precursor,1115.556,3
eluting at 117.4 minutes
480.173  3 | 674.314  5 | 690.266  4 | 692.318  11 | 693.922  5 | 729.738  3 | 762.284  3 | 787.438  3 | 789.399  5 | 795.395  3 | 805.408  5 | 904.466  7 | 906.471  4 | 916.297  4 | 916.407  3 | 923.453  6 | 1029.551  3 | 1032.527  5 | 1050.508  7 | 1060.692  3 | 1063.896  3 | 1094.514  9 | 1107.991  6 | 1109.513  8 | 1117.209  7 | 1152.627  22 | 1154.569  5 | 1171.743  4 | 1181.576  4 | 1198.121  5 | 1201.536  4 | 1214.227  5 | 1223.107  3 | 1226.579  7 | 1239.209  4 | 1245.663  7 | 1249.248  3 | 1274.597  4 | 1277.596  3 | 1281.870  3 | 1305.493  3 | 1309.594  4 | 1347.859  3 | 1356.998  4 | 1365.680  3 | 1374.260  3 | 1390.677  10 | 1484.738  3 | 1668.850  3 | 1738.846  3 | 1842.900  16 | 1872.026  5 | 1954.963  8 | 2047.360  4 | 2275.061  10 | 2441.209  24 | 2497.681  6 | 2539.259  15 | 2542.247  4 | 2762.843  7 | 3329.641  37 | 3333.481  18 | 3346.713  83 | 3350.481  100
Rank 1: DYVNSLLVQGGVGSLPGTSNSM[Oxidation]PPLDVENIQK - 0.60
Annotation: 674.31 b6-H2O, 692.32 b6, 805.41 b7, 904.47 b8, 1032.53 b9, 1050.51 y20++, 1152.63 y10, 1245.66 b12, 1842.90 y17, 2441.21 y24

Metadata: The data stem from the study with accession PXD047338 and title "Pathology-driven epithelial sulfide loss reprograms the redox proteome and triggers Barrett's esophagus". This one is from Homo sapiens. The enzyme used for digestion was trypsin. The instrument used was timsTOF Pro 2.